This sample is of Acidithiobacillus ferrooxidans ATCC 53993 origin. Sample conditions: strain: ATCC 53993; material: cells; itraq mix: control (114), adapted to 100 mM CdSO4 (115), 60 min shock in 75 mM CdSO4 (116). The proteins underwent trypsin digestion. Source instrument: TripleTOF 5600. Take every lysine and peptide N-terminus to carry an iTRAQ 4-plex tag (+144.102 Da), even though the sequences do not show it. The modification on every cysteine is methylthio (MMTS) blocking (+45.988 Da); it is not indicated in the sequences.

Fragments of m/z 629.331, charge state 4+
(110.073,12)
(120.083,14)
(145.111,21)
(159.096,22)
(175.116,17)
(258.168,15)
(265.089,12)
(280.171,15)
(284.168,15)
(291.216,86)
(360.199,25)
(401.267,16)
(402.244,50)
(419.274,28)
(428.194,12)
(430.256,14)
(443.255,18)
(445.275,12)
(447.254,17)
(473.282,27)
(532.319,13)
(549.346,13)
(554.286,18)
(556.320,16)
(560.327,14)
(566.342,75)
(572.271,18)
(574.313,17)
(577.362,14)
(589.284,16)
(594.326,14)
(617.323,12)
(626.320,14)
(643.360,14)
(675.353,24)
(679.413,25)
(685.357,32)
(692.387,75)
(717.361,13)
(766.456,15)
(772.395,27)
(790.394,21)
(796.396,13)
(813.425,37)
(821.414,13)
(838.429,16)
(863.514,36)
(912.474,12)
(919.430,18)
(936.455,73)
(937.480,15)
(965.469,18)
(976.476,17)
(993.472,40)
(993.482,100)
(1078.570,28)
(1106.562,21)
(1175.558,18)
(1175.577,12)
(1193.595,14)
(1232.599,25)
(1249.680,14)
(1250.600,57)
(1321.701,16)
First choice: RYIDEDGISGVTSNPSIFQK
Probability: 99%
Competing matches: none
Theoretical neutral mass: 2513.3006 Da | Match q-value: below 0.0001 | From protein: Transaldolase (tal, A0A2W1K779) | Location: 33-52 | Precursor neutral mass: 2513.295 Da
Marked peaks:
120.083 → imm. F
145.111 → intact tag
291.216 → y1
402.244 → y2-NH3
419.274 → y2
447.254 → b2-NH3
554.286 → y19++++
560.327 → b3-NH3
566.342 → y3
574.313 → y9-H2O++
577.362 → b3
675.353 → b11++
692.387 → b4
717.361 → b12-NH3++
766.456 → y5
821.414 → b5
838.429 → y15-H2O++
863.514 → y6
919.430 → b6-NH3
936.455 → b6
993.472 → b7
1078.570 → a8
1106.562 → b8
1175.577 → b9-H2O
1193.595 → b9
1232.599 → b10-H2O
1250.600 → b10